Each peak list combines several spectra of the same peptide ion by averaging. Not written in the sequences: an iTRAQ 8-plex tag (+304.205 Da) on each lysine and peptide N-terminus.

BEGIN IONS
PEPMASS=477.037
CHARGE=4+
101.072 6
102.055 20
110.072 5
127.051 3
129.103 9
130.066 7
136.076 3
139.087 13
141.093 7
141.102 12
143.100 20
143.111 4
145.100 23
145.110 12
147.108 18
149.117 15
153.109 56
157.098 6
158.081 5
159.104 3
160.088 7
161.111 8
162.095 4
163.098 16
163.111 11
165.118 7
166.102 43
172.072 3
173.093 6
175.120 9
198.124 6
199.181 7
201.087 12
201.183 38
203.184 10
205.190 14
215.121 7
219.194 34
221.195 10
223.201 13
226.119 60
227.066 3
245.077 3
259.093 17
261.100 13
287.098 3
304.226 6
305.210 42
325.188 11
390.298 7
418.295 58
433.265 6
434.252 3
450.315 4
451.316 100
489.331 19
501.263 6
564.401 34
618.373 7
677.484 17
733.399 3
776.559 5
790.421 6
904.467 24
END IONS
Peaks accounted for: 451.32 = y1, 418.30 = b1, 305.21 = tag ion, 564.40 = y2, 904.47 = b6, 102.06 = E immonium, 489.33 = b2, 677.48 = y3, 325.19 = int. PQV, 390.30 = a1, 618.37 = b3, 790.42 = b5, 101.07 = Q immonium, 776.56 = y4, 287.10 = int. DGN, 733.40 = b4
What it could be:
  IAEDGNPQVLIK, firm
PTMs: only the fixed ones; Calculated mass: 1904.1192 Da; Explained intensity: 37%; Bond coverage: 10 of 11; Protein match: Glutamine transport ATP-binding protein GlnQ (glnQ, P10346)

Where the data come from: Source organism: Escherichia coli. Which fragmentation method? HCD.